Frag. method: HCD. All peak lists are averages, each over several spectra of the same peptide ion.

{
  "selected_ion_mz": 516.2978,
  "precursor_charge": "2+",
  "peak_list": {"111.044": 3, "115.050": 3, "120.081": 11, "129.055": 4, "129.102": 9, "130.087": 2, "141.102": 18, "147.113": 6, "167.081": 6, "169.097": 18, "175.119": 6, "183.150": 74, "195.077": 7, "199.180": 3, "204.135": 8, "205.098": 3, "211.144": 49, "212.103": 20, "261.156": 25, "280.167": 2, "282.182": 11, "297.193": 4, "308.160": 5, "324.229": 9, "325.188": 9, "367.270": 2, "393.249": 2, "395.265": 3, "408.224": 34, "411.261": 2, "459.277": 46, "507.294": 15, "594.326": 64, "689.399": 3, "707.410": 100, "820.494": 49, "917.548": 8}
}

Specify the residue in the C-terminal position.
Residue: lysine (K).

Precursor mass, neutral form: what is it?
1030.581 Da, the result of (m/z minus 1.00728) times 2.

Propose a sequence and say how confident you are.
[Carbamyl]-APLLSVFGGK, high

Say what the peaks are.
- 707.410: y7
- 183.150: internal PL-28
- 594.326: y6
- 820.494: y8
- 211.144: internal PL
- 459.277: y9^2+
- 408.224: y4
- 261.156: y3
- 212.103: b2
- 507.294: y5
- 120.081: F immonium
- 324.229: internal PLL
- 325.188: b3
- 129.102: y1-18
- 204.135: y2
- 917.548: y9
- 147.113: y1
- 297.193: a3
- 689.399: y7-18
- 205.098: internal FG
- 115.050: b1
- 130.087: y1-17
- 411.261: internal PLLS

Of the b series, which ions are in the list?
b1, b2 and b3.

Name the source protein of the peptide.
Aerobic glycerol-3-phosphate dehydrogenase (glpD, P13035), residues 345 to 354.